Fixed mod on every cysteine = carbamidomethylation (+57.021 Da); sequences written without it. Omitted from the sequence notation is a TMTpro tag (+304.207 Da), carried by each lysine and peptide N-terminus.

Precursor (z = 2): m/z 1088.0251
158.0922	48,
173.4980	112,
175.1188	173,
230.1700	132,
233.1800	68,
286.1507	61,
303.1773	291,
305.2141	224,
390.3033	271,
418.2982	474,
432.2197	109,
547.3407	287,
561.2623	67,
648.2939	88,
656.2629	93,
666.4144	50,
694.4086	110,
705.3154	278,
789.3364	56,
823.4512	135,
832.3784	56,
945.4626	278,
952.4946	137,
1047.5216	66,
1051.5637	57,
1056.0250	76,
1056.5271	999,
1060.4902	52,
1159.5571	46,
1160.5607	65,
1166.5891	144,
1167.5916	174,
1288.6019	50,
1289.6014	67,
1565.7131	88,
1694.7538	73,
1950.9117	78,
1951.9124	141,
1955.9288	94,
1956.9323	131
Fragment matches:
175.1188,y1
303.1773,y2
432.2197,y3
561.2623,y4
648.2939,y5
418.2982,b1
547.3407,b2
694.4086,b3
823.4512,b4
952.4946,b5
1051.5637,b6
1166.5891,b7
158.0922,y1-17
286.1507,y2-17
832.3784,y7-64
945.4626,y8-64
1060.4902,y9-64
1159.5571,y10-64
1288.6019,y11-64
390.3033,a1
666.4144,a3
1056.0250,precursor-64(2+)
305.2141,intact tag
1160.5607,y10-64 iso1
1167.5916,b7 iso1
1289.6014,y11-64 iso1
Suggested sequence: IEFEEVDITM(ox)SEEQR
Confidence: 99%
Alternatives: -
Modified residues: oxidation on M10
Chemical formula: C86[13C]7H148N20[15N]2O35S
Mass error: -0.8 ppm
Intensity explained: 60%
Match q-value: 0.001
Taxon: Rattus norvegicus
Residues the ladder does not order: I8-M10

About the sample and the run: The sample was prepared from Rattus norvegicus. The peptides come from proteins digested with trypsin. Acquisition details: instrument Orbitrap Fusion, fragmentation HCD.